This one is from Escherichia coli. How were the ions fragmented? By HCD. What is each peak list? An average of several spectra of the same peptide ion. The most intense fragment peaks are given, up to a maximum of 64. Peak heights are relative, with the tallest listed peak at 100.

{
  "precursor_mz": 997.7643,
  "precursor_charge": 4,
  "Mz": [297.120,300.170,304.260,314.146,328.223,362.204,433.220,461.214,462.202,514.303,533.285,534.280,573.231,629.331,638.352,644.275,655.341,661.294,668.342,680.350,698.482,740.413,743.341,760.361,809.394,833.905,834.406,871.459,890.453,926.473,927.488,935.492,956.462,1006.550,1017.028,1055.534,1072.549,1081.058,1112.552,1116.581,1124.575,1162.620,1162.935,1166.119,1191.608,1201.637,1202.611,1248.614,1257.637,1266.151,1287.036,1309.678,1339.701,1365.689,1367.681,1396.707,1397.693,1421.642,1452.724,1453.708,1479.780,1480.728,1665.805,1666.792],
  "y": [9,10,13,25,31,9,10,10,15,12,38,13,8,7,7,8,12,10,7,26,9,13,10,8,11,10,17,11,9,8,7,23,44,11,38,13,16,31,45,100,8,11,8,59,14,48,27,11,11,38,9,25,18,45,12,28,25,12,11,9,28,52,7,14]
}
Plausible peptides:
#1 E[Glu->pyro-Glu]SRSAIANKTQNFEVVAQYQFDFGLRPSIAYLQSK: strong
Elemental formula: C180H275N49O54
Matched intensity: 30%
Bonds covered: 11 of 34
Assignments: y19^2 (1116.581), y20^2 (1166.119), y17^2 (1017.028), y18^2 (1081.058), b7-NH3 (680.350), y16^2 (935.492), y18-NH3^2 (1072.549), b30-H2O^2 (1666.792), y13^2 (740.413), y10 (1162.620), y9 (1006.550), y15^2 (871.459), y3 (362.204), y16-H2O^2 (926.473), y5 (638.352)